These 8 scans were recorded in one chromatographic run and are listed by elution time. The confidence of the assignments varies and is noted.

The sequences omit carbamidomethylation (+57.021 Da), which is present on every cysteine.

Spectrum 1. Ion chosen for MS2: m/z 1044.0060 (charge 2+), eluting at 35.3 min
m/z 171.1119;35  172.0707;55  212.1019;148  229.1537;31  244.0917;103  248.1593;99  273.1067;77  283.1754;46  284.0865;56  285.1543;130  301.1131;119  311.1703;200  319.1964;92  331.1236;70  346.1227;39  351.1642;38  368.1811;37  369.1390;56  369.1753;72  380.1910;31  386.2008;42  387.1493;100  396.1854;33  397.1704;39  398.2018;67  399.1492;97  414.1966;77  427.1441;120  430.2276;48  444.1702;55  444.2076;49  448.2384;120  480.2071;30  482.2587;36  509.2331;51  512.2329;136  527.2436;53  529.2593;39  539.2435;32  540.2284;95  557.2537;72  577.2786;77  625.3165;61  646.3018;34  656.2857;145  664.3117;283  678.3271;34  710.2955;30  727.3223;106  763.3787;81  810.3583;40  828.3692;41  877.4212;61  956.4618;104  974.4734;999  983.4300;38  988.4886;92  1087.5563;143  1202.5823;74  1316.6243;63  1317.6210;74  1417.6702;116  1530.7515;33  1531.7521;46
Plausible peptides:
* LGNEE(me)LTNDIPNVSEEATK (90%)
Mods: methylation on E5
Order taken from the database: L1-G2, T18-K19
Ion assignments:
m/z 171.1119;35[b2]  172.0707;55[int GN]  212.1019;148[int PN]  229.1537;31[?]  244.0917;103[int NE]  248.1593;99[y2]  273.1067;77[int EE(me)]  283.1754;46[?]  284.0865;56[?]  285.1543;130[b3]  301.1131;119[int GNE]  311.1703;200[int PNV]  319.1964;92[y3]  331.1236;70[int TND]  346.1227;39[int SEE]  351.1642;38[?]  368.1811;37[?]  369.1390;56[int NEE(me)-H2O]  369.1753;72[?]  380.1910;31[?]  386.2008;42[a4]  387.1493;100[int NEE(me)]  396.1854;33[b4-H2O]  397.1704;39[b4-NH3]  398.2018;67[int PNVS]  399.1492;97[?]  414.1966;77[b4]  427.1441;120[?]  430.2276;48[y4-H2O]  444.1702;55[int GNEE(me)]  444.2076;49[int LTND]  448.2384;120[y4]  480.2071;30[?]  482.2587;36[?]  509.2331;51[?]  512.2329;136[?]  527.2436;53[int PNVSE]  529.2593;39[a5]  539.2435;32[b5-H2O]  540.2284;95[b5-NH3]  557.2537;72[b5]  577.2786;77[y5]  625.3165;61[?]  646.3018;34[y6-H2O]  656.2857;145[int PNVSEE]  664.3117;283[y6]  678.3271;34[?]  710.2955;30[?]  727.3223;106[?]  763.3787;81[y7]  810.3583;40[?]  828.3692;41[?]  877.4212;61[y8]  956.4618;104[y9-H2O]  974.4734;999[y9]  983.4300;38[b9-NH3]  988.4886;92[?]  1087.5563;143[y10]  1202.5823;74[y11]  1316.6243;63[y12]  1317.6210;74[y12 isotope]  1417.6702;116[y13]  1530.7515;33[y14]  1531.7521;46[y14 isotope]

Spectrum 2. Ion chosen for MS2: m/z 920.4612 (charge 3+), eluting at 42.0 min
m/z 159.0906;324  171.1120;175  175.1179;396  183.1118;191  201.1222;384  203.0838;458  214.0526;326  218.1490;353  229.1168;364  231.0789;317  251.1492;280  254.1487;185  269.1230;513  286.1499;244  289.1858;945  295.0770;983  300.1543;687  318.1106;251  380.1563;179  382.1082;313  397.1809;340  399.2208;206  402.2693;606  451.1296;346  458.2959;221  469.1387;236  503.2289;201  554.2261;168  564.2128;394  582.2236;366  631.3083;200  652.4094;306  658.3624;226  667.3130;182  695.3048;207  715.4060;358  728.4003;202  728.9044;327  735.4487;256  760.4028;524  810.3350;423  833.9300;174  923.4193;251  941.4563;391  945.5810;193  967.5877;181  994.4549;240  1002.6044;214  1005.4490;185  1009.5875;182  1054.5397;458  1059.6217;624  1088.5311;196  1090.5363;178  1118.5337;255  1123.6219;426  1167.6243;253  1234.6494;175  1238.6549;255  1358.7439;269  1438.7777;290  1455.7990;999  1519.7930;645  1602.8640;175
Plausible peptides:
* M(diox)MSSLLDLAVFPGNQGGPLM(ox)HIIAAK (75%)
* MM(diox)SSLLDLAVFPGNQGGPLM(ox)HIIAAK (15%)
Ion assignments (top candidate):
m/z 159.0906;324[?]  171.1120;175[?]  175.1179;396[?]  183.1118;191[?]  201.1222;384[y2-NH3]  203.0838;458[?]  214.0526;326[?]  218.1490;353[y2]  229.1168;364[?]  231.0789;317[?]  251.1492;280[?]  254.1487;185[?]  269.1230;513[int PGN]  286.1499;244[?]  289.1858;945[y3]  295.0770;983[b2]  300.1543;687[int DLA]  318.1106;251[?]  380.1563;179[?]  382.1082;313[b3]  397.1809;340[int PGNQ]  399.2208;206[int DLAV]  402.2693;606[y4]  451.1296;346[b4-H2O]  458.2959;221[?]  469.1387;236[b4]  503.2289;201[?]  554.2261;168[a5]  564.2128;394[b5-H2O]  582.2236;366[b5]  631.3083;200[?]  652.4094;306[y6]  658.3624;226[?]  667.3130;182[a6]  695.3048;207[b6]  715.4060;358[?]  728.4003;202[y15-CH4SO++]  728.9044;327[y15-CH4SO++ isotope]  735.4487;256[y7-CH4SO]  760.4028;524[y15++]  810.3350;423[b7]  833.9300;174[y16++]  923.4193;251[b8]  941.4563;391[?]  945.5810;193[y9-CH4SO]  967.5877;181[?]  994.4549;240[b9]  1002.6044;214[y10-CH4SO]  1005.4490;185[?]  1009.5875;182[y9]  1054.5397;458[?]  1059.6217;624[y11-CH4SO]  1088.5311;196[?]  1090.5363;178[?]  1118.5337;255[?]  1123.6219;426[y11]  1167.6243;253[?]  1234.6494;175[y12-NH3]  1238.6549;255[?]  1358.7439;269[y14-CH4SO]  1438.7777;290[?]  1455.7990;999[y15-CH4SO]  1519.7930;645[y15]  1602.8640;175[y16-CH4SO]

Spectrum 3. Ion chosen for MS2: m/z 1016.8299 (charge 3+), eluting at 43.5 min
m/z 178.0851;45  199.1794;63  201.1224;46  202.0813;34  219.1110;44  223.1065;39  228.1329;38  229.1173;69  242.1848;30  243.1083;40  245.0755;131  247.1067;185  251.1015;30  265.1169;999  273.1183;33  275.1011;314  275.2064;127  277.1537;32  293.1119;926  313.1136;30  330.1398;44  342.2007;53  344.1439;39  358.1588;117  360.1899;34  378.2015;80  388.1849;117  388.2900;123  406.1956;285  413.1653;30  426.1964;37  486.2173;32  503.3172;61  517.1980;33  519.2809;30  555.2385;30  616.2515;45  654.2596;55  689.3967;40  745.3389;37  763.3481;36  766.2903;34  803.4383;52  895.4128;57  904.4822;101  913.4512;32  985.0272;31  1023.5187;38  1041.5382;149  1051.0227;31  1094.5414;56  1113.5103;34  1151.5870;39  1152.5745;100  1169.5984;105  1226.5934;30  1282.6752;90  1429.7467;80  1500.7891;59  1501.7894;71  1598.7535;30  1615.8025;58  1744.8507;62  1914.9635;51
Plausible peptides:
* (ac)-SYLIDEVSNAGLEDAFIQHTNWDIKK (85%)
Mods: acetylation on the N-terminus
Order taken from the database: S1-Y2, D5-E6, V7-A10, G11-L12
Ion assignments:
m/z 178.0851;45[?]  199.1794;63[?]  201.1224;46[int ID-CO]  202.0813;34[int SN]  219.1110;44[int AF]  223.1065;39[?]  228.1329;38[?]  229.1173;69[int ID]  242.1848;30[int IK]  243.1083;40[int NAG]  245.0755;131[int DE]  247.1067;185[?]  251.1015;30[?]  265.1169;999[a2]  273.1183;33[int SNA]  275.1011;314[b2-H2O]  275.2064;127[y2]  277.1537;32[int YL]  293.1119;926[b2]  313.1136;30[?]  330.1398;44[int SNAG]  342.2007;53[int LID]  344.1439;39[int DEV]  358.1588;117[int IDE]  360.1899;34[?]  378.2015;80[a3]  388.1849;117[b3-H2O]  388.2900;123[y3]  406.1956;285[b3]  413.1653;30[?]  426.1964;37[?]  486.2173;32[?]  503.3172;61[y4]  517.1980;33[int TNWD]  519.2809;30[b4]  555.2385;30[?]  616.2515;45[?]  654.2596;55[?]  689.3967;40[y5]  745.3389;37[b6-H2O]  763.3481;36[b6]  766.2903;34[?]  803.4383;52[y6]  895.4128;57[?]  904.4822;101[y7]  913.4512;32[?]  985.0272;31[?]  1023.5187;38[?]  1041.5382;149[y8]  1051.0227;31[?]  1094.5414;56[?]  1113.5103;34[?]  1151.5870;39[y9-H2O]  1152.5745;100[y9-NH3]  1169.5984;105[y9]  1226.5934;30[?]  1282.6752;90[y10]  1429.7467;80[y11]  1500.7891;59[y12]  1501.7894;71[y12 isotope]  1598.7535;30[?]  1615.8025;58[y13]  1744.8507;62[y14]  1914.9635;51[y16]

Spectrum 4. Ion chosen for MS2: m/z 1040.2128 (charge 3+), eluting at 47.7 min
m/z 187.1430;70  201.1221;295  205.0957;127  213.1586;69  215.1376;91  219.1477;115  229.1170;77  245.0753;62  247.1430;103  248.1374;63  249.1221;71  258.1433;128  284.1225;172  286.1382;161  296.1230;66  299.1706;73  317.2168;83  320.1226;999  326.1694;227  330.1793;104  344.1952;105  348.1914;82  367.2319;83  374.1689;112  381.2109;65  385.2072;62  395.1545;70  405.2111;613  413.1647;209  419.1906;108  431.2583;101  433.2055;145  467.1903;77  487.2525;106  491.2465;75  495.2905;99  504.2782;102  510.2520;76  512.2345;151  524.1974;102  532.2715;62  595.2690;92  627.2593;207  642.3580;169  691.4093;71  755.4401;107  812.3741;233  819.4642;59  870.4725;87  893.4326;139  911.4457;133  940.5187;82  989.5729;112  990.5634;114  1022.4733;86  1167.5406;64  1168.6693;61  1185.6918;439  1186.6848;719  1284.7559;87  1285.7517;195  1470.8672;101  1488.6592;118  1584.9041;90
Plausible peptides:
* FGDIVFTIEPADEVDGKVPVGLQFINAVK at M+1 (85%)
Mods: none
Order taken from the database: F1-G2, F6-V14, D15-K17, P19-V20, G21-L22, F24-I25, A27-K29
Ion assignments:
m/z 187.1430;70[?]  201.1221;295[?]  205.0957;127[b2]  213.1586;69[?]  215.1376;91[?]  219.1477;115[?]  229.1170;77[?]  245.0753;62[?]  247.1430;103[?]  248.1374;63[?]  249.1221;71[?]  258.1433;128[?]  284.1225;172[int PAD]  286.1382;161[int GDI]  296.1230;66[?]  299.1706;73[int GLQ]  317.2168;83[y3]  320.1226;999[b3]  326.1694;227[?]  330.1793;104[int VFT-H2O]  344.1952;105[?]  348.1914;82[int VFT]  367.2319;83[int PVGL]  374.1689;112[?]  381.2109;65[?]  385.2072;62[int GDIV]  395.1545;70[?]  405.2111;613[a4]  413.1647;209[int EPAD]  419.1906;108[?]  431.2583;101[y4]  433.2055;145[b4]  467.1903;77[?]  487.2525;106[?]  491.2465;75[int FTIE]  495.2905;99[y9++]  504.2782;102[a5]  510.2520;76[?]  512.2345;151[int PADEV]  524.1974;102[?]  532.2715;62[b5]  595.2690;92[?]  627.2593;207[int PADEVD]  642.3580;169[int PVGLQF]  691.4093;71[y6]  755.4401;107[?]  812.3741;233[?]  819.4642;59[y7]  870.4725;87[?]  893.4326;139[?]  911.4457;133[?]  940.5187;82[?]  989.5729;112[y9]  990.5634;114[?]  1022.4733;86[?]  1167.5406;64[?]  1168.6693;61[y11-NH3]  1185.6918;439[y11]  1186.6848;719[y11 isotope]  1284.7559;87[y12]  1285.7517;195[y12 isotope]  1470.8672;101[?]  1488.6592;118[?]  1584.9041;90[y15]

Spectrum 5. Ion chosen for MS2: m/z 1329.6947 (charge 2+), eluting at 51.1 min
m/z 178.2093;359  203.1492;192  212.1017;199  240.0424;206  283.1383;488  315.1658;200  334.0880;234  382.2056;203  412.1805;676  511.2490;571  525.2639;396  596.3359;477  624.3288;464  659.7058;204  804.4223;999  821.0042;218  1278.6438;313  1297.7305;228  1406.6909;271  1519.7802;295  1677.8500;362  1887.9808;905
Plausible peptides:
* VPNAEIFPISALQNFNVPEVFER(me2) (40%)
Ion assignments:
m/z 178.2093;359[?]  203.1492;192[y1]  212.1017;199[int PN]  240.0424;206[?]  283.1383;488[int PNA]  315.1658;200[y2-NH3]  334.0880;234[?]  382.2056;203[b4]  412.1805;676[int PNAE]  511.2490;571[b5]  525.2639;396[int PNAEI]  596.3359;477[a6]  624.3288;464[b6]  659.7058;204[?]  804.4223;999[y6]  821.0042;218[?]  1278.6438;313[y10]  1297.7305;228[?]  1406.6909;271[y11]  1519.7802;295[y12]  1677.8500;362[y14]  1887.9808;905[y16]

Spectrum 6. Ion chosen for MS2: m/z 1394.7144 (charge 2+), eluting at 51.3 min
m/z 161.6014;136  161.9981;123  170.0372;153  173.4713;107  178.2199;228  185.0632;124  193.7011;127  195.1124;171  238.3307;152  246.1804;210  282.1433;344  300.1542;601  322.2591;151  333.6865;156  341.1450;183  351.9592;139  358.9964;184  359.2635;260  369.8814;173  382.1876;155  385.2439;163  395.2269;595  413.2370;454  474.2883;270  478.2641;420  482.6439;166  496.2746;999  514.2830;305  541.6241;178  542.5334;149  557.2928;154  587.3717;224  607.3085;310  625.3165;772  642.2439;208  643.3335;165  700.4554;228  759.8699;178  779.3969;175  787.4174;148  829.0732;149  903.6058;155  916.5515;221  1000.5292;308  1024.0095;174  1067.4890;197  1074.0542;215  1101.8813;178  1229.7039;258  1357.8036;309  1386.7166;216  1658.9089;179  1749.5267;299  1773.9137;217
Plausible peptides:
* (ac)-LGSITEFPENWDKNTVTNLLDLVK (90%)
Mods: acetylation on the N-terminus
Order taken from the database: L1-S3, F7-N10, W11-D12, N14-N18, V23-K24
Ion assignments:
m/z 161.6014;136[?]  161.9981;123[?]  170.0372;153[?]  173.4713;107[?]  178.2199;228[?]  185.0632;124[?]  193.7011;127[?]  195.1124;171[b2-H2O]  238.3307;152[?]  246.1804;210[y2]  282.1433;344[b3-H2O]  300.1542;601[b3]  322.2591;151[?]  333.6865;156[?]  341.1450;183[int PEN]  351.9592;139[?]  358.9964;184[?]  359.2635;260[y3]  369.8814;173[?]  382.1876;155[?]  385.2439;163[a4]  395.2269;595[b4-H2O]  413.2370;454[b4]  474.2883;270[y4]  478.2641;420[?]  482.6439;166[?]  496.2746;999[b5-H2O]  514.2830;305[b5]  541.6241;178[?]  542.5334;149[?]  557.2928;154[?]  587.3717;224[y5]  607.3085;310[?]  625.3165;772[b6-H2O]  642.2439;208[int PENWD]  643.3335;165[b6]  700.4554;228[y6]  759.8699;178[?]  779.3969;175[?]  787.4174;148[?]  829.0732;149[?]  903.6058;155[?]  916.5515;221[?]  1000.5292;308[?]  1024.0095;174[?]  1067.4890;197[?]  1074.0542;215[?]  1101.8813;178[?]  1229.7039;258[y11]  1357.8036;309[y12]  1386.7166;216[?]  1658.9089;179[y14]  1749.5267;299[?]  1773.9137;217[?]

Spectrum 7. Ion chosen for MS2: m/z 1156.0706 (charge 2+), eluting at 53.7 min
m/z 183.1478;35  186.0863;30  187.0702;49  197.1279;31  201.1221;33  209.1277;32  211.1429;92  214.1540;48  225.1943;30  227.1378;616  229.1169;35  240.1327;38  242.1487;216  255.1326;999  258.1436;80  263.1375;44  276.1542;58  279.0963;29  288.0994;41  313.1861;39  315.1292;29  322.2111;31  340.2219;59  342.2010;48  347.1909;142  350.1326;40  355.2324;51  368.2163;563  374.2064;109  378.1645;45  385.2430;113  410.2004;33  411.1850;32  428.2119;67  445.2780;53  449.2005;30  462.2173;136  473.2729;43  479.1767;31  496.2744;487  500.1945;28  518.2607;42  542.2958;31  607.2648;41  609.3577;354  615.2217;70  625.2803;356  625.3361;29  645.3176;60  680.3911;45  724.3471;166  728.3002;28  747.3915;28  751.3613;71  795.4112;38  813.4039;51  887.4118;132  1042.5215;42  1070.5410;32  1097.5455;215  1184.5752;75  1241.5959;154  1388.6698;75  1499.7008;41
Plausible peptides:
* (+26)-DLLQLADQFGSPLYVYDAEK (90%)
Mods: an acetaldehyde adduct on the N-terminus
Order taken from the database: D1-L2, D7-Q8, P12-L13, E19-K20
Ion assignments:
m/z 183.1478;35[int PL-CO]  186.0863;30[?]  187.0702;49[int AD]  197.1279;31[?]  201.1221;33[?]  209.1277;32[?]  211.1429;92[int PL]  214.1540;48[int LQ-CO]  225.1943;30[?]  227.1378;616[a2]  229.1169;35[?]  240.1327;38[?]  242.1487;216[int LQ]  255.1326;999[b2]  258.1436;80[y2-H2O]  263.1375;44[int YV]  276.1542;58[y2]  279.0963;29[int YD]  288.0994;41[?]  313.1861;39[int QLA]  315.1292;29[int ADQ]  322.2111;31[?]  340.2219;59[a3]  342.2010;48[?]  347.1909;142[y3]  350.1326;40[int YDA]  355.2324;51[int LLQ]  368.2163;563[b3]  374.2064;109[int PLY]  378.1645;45[int VYD]  385.2430;113[?]  410.2004;33[?]  411.1850;32[?]  428.2119;67[int QLAD]  445.2780;53[?]  449.2005;30[int VYDA]  462.2173;136[y4]  473.2729;43[int PLYV]  479.1767;31[int YDAE]  496.2744;487[b4]  500.1945;28[?]  518.2607;42[?]  542.2958;31[?]  607.2648;41[y5-H2O]  609.3577;354[b5]  615.2217;70[?]  625.2803;356[y5]  625.3361;29[?]  645.3176;60[?]  680.3911;45[b6]  724.3471;166[y6]  728.3002;28[?]  747.3915;28[?]  751.3613;71[int PLYVYD]  795.4112;38[?]  813.4039;51[?]  887.4118;132[y7]  1042.5215;42[?]  1070.5410;32[b9]  1097.5455;215[y9]  1184.5752;75[y10]  1241.5959;154[y11]  1388.6698;75[y12]  1499.7008;41[y13-NH3]

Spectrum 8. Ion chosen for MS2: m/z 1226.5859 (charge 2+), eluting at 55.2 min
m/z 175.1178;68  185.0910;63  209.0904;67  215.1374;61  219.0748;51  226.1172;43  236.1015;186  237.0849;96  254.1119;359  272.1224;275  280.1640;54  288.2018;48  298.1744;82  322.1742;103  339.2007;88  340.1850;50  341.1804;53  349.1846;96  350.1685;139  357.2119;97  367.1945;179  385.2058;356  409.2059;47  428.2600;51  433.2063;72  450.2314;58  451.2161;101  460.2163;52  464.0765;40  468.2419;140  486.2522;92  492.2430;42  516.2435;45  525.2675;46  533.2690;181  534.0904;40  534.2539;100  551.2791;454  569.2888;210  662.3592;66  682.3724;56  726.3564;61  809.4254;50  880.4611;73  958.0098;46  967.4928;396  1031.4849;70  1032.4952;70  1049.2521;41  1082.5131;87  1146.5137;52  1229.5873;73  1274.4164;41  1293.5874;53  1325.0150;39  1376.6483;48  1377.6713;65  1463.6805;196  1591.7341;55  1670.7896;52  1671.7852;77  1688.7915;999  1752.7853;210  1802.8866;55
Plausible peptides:
* (ac)-QTITTLPGASFFDSAFSFGM(ox)IR (40%)
Ion assignments:
m/z 175.1178;68[y1]  185.0910;63[?]  209.0904;67[?]  215.1374;61[?]  219.0748;51[?]  226.1172;43[int PGA]  236.1015;186[?]  237.0849;96[?]  254.1119;359[b2-H2O]  272.1224;275[b2]  280.1640;54[?]  288.2018;48[y2]  298.1744;82[?]  322.1742;103[?]  339.2007;88[int LPGA]  340.1850;50[?]  341.1804;53[?]  349.1846;96[?]  350.1685;139[?]  357.2119;97[a3]  367.1945;179[b3-H2O]  385.2058;356[b3]  409.2059;47[?]  428.2600;51[y4-CH4SO]  433.2063;72[?]  450.2314;58[?]  451.2161;101[?]  460.2163;52[int PGASF]  464.0765;40[?]  468.2419;140[b4-H2O]  486.2522;92[b4]  492.2430;42[?]  516.2435;45[?]  525.2675;46[?]  533.2690;181[?]  534.0904;40[?]  534.2539;100[?]  551.2791;454[?]  569.2888;210[b5-H2O]  662.3592;66[y6-CH4SO]  682.3724;56[b6-H2O]  726.3564;61[y6]  809.4254;50[y7-CH4SO]  880.4611;73[y8-CH4SO]  958.0098;46[?]  967.4928;396[y9-CH4SO]  1031.4849;70[y9]  1032.4952;70[y9 isotope]  1049.2521;41[?]  1082.5131;87[y20-NH3++]  1146.5137;52[y10]  1229.5873;73[y11-CH4SO]  1274.4164;41[?]  1293.5874;53[y11]  1325.0150;39[?]  1376.6483;48[y12-CH4SO]  1377.6713;65[?]  1463.6805;196[y13-CH4SO]  1591.7341;55[y15-CH4SO]  1670.7896;52[?]  1671.7852;77[?]  1688.7915;999[y16-CH4SO]  1752.7853;210[y16]  1802.8866;55[?]

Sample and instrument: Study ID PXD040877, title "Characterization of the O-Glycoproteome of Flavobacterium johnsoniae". The sample comes from Flavobacterium johnsoniae UW101. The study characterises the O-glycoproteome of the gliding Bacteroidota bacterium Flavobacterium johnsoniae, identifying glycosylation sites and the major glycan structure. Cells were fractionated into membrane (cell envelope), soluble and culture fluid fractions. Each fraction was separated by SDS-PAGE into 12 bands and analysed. Experimental condition: strain: UW101; material: soluble fraction; extract: SDS-PAGE gel bands, trypsin digest. Proteins were subjected to digestion with trypsin. Mass spectrometer: Orbitrap Fusion Lumos.